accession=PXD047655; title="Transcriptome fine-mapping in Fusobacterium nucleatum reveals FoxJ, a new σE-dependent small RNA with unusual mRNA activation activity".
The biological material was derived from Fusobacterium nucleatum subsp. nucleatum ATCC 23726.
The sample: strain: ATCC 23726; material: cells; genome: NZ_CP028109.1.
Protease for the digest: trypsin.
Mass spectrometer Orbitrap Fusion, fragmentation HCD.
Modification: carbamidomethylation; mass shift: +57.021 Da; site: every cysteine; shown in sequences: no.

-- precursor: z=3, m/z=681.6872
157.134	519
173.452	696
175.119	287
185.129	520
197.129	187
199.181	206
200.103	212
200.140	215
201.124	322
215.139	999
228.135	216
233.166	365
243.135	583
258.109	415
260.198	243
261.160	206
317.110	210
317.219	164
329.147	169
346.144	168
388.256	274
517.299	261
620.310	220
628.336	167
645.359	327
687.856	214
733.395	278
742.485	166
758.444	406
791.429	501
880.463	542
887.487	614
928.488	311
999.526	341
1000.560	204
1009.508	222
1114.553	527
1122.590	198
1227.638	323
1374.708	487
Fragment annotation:
- 175.119: y1
- 791.429: y7
- 928.488: y8
- 999.526: y9
- 1114.553: y10
- 1227.638: y11
- 1374.708: y12
- 687.856: y12++
- 185.129: b2
- 157.134: a2
- 258.109: int(AAD)
- 329.147: int(AADA)
Possible identities:
1. IAADAQVFIDAHSTVTVER - 90%
Molecular formula: C89H143N25O30
Calculated mass: 2042.0433 Da
Precursor mass error: -1.7 ppm
Matched intensity: 34%
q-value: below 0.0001
From protein: Lysine 5,6-aminomutase alpha subunit (FN1863, Q8RHX7)
Residues: 21-39
Measured neutral mass: 2042.040 Da
Order not shown by the fragments: I1-A2, A3-V7, S13-E18